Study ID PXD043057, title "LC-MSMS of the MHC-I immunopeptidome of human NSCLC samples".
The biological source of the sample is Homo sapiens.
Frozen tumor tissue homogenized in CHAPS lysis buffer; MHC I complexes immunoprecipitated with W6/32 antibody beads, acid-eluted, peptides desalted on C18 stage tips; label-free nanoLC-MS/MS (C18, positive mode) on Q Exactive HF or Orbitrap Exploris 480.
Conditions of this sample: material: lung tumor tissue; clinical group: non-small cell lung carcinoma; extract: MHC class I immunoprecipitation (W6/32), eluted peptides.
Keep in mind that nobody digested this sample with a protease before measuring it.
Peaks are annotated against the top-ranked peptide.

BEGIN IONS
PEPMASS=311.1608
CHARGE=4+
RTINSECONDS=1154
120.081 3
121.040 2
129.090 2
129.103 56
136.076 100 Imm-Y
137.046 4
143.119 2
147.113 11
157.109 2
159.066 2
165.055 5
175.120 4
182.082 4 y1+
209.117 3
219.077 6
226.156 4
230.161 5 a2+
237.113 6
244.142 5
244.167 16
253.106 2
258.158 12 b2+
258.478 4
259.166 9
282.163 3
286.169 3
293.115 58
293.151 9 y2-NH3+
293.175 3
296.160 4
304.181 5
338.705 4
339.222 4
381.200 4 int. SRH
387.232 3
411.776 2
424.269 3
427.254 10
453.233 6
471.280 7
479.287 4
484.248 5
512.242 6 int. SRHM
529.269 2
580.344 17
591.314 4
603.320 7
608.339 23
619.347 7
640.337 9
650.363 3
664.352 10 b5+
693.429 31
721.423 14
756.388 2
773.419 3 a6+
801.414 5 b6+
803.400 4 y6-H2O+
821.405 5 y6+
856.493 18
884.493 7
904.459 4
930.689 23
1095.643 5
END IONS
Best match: RTYSRHMKY
Probability: 0.99
Mods: none
Elemental formula: C54H84N18O14S
Theoretical neutral mass: 1240.6135 Da
Error: +0.5 ppm
Share of listed intensity explained: 27%
Protein: E3 ubiquitin-protein ligase TRIM34 (TRIM34, Q9BYJ4)
Position in protein: 368-376